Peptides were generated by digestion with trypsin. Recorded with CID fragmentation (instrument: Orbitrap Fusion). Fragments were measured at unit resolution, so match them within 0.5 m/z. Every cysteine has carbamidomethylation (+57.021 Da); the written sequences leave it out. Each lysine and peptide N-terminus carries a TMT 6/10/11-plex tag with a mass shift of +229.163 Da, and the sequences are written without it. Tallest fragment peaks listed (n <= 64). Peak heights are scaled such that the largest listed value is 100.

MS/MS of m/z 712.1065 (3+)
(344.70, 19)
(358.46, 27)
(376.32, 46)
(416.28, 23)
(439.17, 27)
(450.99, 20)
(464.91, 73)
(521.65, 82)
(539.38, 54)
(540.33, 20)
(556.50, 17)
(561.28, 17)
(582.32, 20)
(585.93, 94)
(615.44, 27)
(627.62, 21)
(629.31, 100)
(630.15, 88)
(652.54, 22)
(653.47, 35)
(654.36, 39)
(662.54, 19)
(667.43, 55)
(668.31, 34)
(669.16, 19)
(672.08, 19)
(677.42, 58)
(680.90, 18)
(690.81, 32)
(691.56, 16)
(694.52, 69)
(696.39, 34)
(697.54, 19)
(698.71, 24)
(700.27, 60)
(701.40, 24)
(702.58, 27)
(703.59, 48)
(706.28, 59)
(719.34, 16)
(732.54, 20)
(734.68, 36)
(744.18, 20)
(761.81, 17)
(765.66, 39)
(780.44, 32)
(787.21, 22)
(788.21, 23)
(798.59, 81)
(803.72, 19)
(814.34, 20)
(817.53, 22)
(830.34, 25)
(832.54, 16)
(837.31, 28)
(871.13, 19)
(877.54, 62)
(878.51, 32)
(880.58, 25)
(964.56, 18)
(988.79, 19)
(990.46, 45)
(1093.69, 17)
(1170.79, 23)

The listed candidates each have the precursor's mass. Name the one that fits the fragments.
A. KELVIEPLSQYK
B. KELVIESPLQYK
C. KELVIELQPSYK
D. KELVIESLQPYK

The answer is B, KELVIESPLQYK.

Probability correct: 0.99
Assignments:
629.31 b7++
585.93 b6++
521.65 b5++
798.59 b10++
464.91 b4++
877.54 y5
706.28 precursor-H2O+++
667.43 y3
539.38 y2
376.32 y1
734.68 b9++
653.47 y9++
878.51 y5 13C
780.44 y4
1170.79 b6
540.33 y2 13C
871.13 b11-H2O++
964.56 y6
1093.69 y7